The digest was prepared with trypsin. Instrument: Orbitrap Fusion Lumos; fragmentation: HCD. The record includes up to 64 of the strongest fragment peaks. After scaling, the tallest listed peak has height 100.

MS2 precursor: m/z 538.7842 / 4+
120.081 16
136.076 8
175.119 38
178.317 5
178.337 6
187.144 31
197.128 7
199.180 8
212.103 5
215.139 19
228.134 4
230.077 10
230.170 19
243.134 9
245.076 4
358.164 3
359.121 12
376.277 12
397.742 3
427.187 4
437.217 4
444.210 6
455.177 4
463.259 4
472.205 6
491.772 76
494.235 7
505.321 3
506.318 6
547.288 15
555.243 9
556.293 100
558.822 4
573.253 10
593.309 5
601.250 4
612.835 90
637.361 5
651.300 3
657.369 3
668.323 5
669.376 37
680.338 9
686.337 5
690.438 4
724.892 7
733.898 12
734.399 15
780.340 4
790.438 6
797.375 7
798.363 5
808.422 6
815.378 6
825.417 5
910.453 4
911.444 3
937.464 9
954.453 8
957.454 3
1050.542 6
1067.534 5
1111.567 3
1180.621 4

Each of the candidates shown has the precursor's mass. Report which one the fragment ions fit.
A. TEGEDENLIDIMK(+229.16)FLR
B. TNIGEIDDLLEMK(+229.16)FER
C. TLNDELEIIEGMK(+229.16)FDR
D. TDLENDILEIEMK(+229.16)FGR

Answer C: TLNDELEIIEGMK(+229.16)FDR.

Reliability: 99%
Matched peaks: 556.293 y7++, 612.835 y8++, 491.772 y6++, 175.119 y1, 669.376 y9++, 187.144 a2, 230.170 whole tag, 215.139 b2, 120.081 imm F, 734.399 y10++ M+1, 547.288 y7-H2O++, 733.898 y10++, 359.121 int. NDE, 573.253 b5, 230.077 int. ND, 555.243 b5-H2O, 243.134 int. EL, 797.375 b7-H2O, 197.128 b2-H2O, 724.892 y10-H2O++, 815.378 b7, 444.210 b4, 790.438 y11++, 472.205 int. LNDE, 668.323 b6-H2O, 686.337 b6, 910.453 b8-H2O, 437.217 y3, 427.187 b4-NH3, 463.259 y5++, 228.134 int. LN, 245.076 int. DE, 358.164 int. DEL, 911.444 b8-NH3, 397.742 y4++